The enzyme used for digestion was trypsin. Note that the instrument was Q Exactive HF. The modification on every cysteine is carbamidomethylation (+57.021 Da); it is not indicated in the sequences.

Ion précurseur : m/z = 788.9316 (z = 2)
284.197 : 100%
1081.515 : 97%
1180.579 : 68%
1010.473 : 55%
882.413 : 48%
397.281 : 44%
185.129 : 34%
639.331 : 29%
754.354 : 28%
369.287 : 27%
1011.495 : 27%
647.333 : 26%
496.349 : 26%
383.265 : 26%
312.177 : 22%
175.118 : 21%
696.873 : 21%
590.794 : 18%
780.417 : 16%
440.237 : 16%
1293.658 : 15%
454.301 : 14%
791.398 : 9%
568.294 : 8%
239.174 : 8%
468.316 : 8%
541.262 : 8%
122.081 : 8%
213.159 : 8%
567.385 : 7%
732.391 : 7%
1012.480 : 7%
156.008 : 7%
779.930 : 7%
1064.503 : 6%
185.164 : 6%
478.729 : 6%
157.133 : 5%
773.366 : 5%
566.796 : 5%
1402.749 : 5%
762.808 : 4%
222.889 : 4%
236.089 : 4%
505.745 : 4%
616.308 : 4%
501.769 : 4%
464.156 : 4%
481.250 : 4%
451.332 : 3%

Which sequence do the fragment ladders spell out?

Converting the precursor at m/z 788.9316 (2+) to neutral mass gives 1575.849 Da.

Start at 19.018 (water plus a proton) and follow the y series from the C-terminus:
y1 175.118: +156.100 = R
y2 312.177: +137.059 = H
y3 440.237: +128.060 = Q
y4 568.294: +128.057 = Q
y5 639.331: +71.037 = A
y6 754.354: +115.023 = D
y7 882.413: +128.059 = Q
y8 1010.473: +128.060 = Q
y9 1081.515: +71.042 = A
y10 1180.579: +99.064 = V
y11 1293.658: +113.079 = L/I
Taking the last y ion from MH+ leaves 283.20 = a gap, left open

Reading from the N-terminal end, the b series starts at a proton (1.007):
b2 185.129: +184.122 = a gap that may be A + L/I (this step gives no order)
b3 284.197: +99.068 = V
b4 397.281: +113.084 = L/I
b5 496.349: +99.068 = V
b6 567.385: +71.036 = A
b? 1402.749: +835.364 = a gap, left open
Remaining mass between the last b ion and MH+ - H2O: 156.10 = R

Reading, N- to C-terminus: <gap 184.122>VLVAQQDAQQHR (unresolved stretches are given as masses). L is written for L/I.

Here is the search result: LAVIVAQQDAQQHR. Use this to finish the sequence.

184.122 Da is LA, whose residues add up to 184.121.
Calculated mass 1575.848 Da; observed 1575.849 Da.

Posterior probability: 0.99
Fragment ions: a2 = 157.133, y1 = 175.118, b2 = 185.129, int. VI-CO = 185.164, int. VI = 213.159, b3 = 284.197, y2 = 312.177, a4 = 369.287, int. AVIV = 383.265, b4 = 397.281, y3 = 440.237, b5 = 496.349, y8++ = 505.745, y9++ = 541.262, b6 = 567.385, y4 = 568.294, y10++ = 590.794, y5 = 639.331, y11++ = 647.333, y12++ = 696.873, y13++ = 732.391, y6 = 754.354, precursor-H2O++ = 779.930, precursor-NH3++ = 780.417, y7 = 882.413, y8 = 1010.473, y9-NH3 = 1064.503, y9 = 1081.515, y10 = 1180.579, y11 = 1293.658, b13 = 1402.749